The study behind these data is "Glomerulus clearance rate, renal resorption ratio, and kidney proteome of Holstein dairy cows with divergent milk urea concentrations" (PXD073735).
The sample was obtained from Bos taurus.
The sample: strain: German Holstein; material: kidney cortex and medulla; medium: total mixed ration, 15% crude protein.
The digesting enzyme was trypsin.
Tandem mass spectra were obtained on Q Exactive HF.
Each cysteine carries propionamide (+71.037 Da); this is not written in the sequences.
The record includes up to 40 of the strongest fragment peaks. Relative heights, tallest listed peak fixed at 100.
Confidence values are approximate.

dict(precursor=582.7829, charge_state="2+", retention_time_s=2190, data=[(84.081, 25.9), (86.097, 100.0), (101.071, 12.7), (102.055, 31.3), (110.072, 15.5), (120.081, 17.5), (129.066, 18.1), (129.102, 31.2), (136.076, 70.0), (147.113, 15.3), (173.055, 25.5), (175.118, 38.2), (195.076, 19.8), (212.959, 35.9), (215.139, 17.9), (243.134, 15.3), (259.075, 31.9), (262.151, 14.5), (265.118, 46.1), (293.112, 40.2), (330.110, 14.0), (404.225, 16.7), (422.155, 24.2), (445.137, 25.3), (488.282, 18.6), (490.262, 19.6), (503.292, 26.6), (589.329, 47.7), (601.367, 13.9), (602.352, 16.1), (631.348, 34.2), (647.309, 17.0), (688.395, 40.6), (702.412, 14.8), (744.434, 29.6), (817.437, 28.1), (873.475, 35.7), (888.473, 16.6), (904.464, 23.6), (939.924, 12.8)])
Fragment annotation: 175.118 is y1+ +R, 262.151 is y2+ +S, 490.262 is y4+ +EV, 589.329 is y5+ +V, 702.412 is y6+ +I, 817.437 is y7+ +D, 888.473 is y8+ +A, 259.075 is b2-H2O+, 330.110 is b3-H2O+, 445.137 is b4-H2O+, 102.055 is a1+, 86.097 is imm. L/I
Leading candidate: EM[+15.9949]ADIVEVSR, probability 99%
Molecular formula: C47H81N13O19S
Calculated monoisotopic mass: 1163.5492 Da
Precursor error: +1.7 ppm
Share of listed intensity explained: 35%
Cleavages seen: 7 of 9
From protein: Cingulin like 1 (CGNL1, G5E5V6)
Protein's organism: Bos taurus
Order taken from the database: E1-M2, E7-V8
Another precursor seems to contribute: YEELQVTAGR, charge 2, m/z 583.29; its peaks: 293.112 is b2+, 404.225 is y4+, 422.155 is b3+, 503.292 is y5+, 631.348 is y6+, 744.434 is y7+, 873.475 is y8+